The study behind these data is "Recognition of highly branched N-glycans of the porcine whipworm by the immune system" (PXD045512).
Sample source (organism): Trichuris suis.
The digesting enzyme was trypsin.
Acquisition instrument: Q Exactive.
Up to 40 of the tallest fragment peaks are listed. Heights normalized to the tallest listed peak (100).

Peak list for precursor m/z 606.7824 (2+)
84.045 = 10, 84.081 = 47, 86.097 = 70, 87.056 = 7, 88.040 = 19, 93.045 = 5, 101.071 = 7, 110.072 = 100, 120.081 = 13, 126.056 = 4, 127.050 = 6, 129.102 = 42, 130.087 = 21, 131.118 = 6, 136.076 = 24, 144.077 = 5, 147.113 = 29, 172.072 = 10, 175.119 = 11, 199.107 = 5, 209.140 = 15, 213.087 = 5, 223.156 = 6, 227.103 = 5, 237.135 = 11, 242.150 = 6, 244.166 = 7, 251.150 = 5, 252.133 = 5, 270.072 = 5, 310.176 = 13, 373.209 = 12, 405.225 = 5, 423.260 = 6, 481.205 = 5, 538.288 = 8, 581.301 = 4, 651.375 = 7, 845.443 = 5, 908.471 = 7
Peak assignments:
147.113  y1 +K
310.176  y2 +Y
423.260  y3 +L
538.288  y4 +D
651.375  y5 +L
172.072  b2 +NG
129.102  y1-18
130.087  y1-17
270.072  b3-17
87.056  a1
144.077  a2
84.045  imm(Q-17)
84.081  imm(K-17)
86.097  imm(L/I)
88.040  imm(D)
101.071  imm(Q)
136.076  imm(Y)
Leading candidate: NGDQM[+15.9949]LDLYK
Chance of being right: 99%
Not ruled out: nothing close
PTMs: oxidation on M5 | Chemical formula: C51H81N13O19S | Calculated monoisotopic mass: 1211.5492 Da | Precursor error: +0.8 ppm | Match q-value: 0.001 | Observed mass: 1211.550 Da